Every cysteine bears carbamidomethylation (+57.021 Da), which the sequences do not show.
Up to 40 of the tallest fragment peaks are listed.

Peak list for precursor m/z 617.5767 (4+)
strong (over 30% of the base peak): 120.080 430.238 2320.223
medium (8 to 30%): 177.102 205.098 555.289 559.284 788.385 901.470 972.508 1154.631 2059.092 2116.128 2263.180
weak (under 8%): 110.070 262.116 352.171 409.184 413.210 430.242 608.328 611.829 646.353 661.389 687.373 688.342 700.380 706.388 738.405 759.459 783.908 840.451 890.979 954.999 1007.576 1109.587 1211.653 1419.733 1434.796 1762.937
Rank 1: FGFGPGRQDAVLLHALTQEPASR
Chance of being right: 0.99
Modifications: none
Elemental formula: C110H171N33O32
Calculated monoisotopic mass: 2466.2768 Da
Precursor error: +0.4 ppm
Cleavages seen: 13 of 22
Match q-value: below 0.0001
Observed mass: 2466.278 Da
Ions assigned: imm(H) at 110.070, imm(F) at 120.080, a2+ at 177.102, b2+ at 205.098, internal GFG at 262.116, b3+ at 352.171, b4+ at 409.184, y4-NH3+ at 413.210, y4+ at 430.242, y10++ at 555.289, y5+ at 559.284, y11++ at 611.829, b15++ at 783.908, y7+ at 788.385, b16++ at 840.451, b17++ at 890.979, y8+ at 901.470, b18++ at 954.999, y9+ at 972.508, y10+ at 1109.587, y13+ at 1434.796, b17-H2O+ at 1762.937, y19+ at 2059.092, y20+ at 2116.128, y21+ at 2263.180, y22+ at 2320.223

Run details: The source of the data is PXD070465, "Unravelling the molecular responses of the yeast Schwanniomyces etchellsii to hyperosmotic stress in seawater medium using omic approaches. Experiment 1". Conditions of this sample: organism: Schwanniomyces etchellsii; strain: CECT 11406; material: yeast cells. Protease: trypsin. Mass spectrometer: TripleTOF 6600+.